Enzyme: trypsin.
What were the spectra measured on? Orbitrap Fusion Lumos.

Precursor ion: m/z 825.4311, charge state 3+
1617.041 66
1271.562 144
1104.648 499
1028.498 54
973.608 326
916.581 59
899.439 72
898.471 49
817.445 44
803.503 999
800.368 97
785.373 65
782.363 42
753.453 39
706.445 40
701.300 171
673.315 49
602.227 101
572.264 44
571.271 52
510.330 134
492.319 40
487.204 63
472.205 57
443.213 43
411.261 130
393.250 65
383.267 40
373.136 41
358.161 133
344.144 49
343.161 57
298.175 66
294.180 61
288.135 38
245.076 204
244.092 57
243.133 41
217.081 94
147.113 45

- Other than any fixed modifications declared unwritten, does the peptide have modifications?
  No, none to report.

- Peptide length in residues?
  The peptide has 22 residues.

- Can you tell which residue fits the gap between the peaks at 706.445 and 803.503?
  With a residue mass of 97.053, proline (P) matches the gap of 97.058.

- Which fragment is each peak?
  y1+ at 147.113 | y2+ at 294.180 | y3+ at 393.250 | y6+ at 706.445 | y7+ at 803.503 | y8+ at 916.581 | y9+ at 973.608 | y10+ at 1104.648 | b2+ at 245.076 | b3+ at 358.161 | b4+ at 487.204 | b5+ at 602.227 | b6+ at 701.300 | b7+ at 800.368 | b8+ at 899.439 | b11+ at 1271.562 | b7-H2O+ at 782.363 | a2+ at 217.081 | int. EL at 243.133 | int. EN at 244.092 | int. VMG at 288.135 | int. IPS at 298.175 | int. VEN at 343.161 | int. EDV at 344.144 | int. ENE at 373.136 | int. IPSL at 411.261 | int. EDVV at 443.213 | int. VENE at 472.205 | int. PSLLV at 510.330

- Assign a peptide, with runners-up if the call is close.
  DELEDVVVENEVMGIPSLLVFK, 0.99

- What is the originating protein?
  Thioredoxin family protein (LB359_05375, A0AAW4Y785), residues 57 to 78 (shared; other genes: 7).

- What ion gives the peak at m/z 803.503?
  At m/z 803.503: y7+, corresponding to the last 7 residues (PSLLVFK), charge 1+.

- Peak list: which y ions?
  y1, y2, y3, y6, y7, y8, y9 and y10.